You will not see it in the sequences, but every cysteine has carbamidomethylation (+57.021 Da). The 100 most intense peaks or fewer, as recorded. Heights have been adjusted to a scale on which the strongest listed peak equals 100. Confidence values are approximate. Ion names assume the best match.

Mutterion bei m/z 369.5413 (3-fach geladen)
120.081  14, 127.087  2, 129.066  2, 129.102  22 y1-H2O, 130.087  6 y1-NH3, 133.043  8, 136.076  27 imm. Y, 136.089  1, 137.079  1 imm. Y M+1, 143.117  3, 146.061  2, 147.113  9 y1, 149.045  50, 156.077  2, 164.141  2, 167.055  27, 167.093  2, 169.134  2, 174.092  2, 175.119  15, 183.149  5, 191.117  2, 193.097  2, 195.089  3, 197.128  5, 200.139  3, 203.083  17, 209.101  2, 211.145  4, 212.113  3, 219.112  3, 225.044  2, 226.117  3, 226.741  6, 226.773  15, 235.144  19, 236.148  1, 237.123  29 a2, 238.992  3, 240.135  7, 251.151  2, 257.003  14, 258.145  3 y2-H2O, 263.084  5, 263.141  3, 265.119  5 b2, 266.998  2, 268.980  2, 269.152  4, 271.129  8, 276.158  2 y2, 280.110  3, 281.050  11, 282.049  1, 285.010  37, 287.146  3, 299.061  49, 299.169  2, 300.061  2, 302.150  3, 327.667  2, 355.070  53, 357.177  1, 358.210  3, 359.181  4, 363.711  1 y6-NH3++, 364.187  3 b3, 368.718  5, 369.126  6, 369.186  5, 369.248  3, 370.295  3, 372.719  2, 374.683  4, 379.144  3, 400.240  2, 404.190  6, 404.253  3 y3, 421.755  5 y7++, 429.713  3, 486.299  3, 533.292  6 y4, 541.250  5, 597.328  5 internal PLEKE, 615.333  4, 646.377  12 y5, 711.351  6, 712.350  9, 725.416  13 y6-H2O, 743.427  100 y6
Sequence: TYVPLEKEK, probability 99%
Chemical formula: C51H83N11O16
Calculated monoisotopic mass: 1105.6019 Da
Precursor mass error: +0.1 ppm
Explained intensity: 33%
Backbone bonds with an ion: 7 of 8
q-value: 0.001
Peptide ends: one end was not made by the enzyme
Stretches of unproven order: T1-Y2

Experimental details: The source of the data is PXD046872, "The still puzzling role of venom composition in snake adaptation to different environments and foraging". Conditions of this sample: material: venom (pooled per species); extract: in-solution tryptic digest (FASP); setting: wild-caught, Amazon rainforest. The protease used was trypsin. Analysis was carried out on Orbitrap Exploris 480.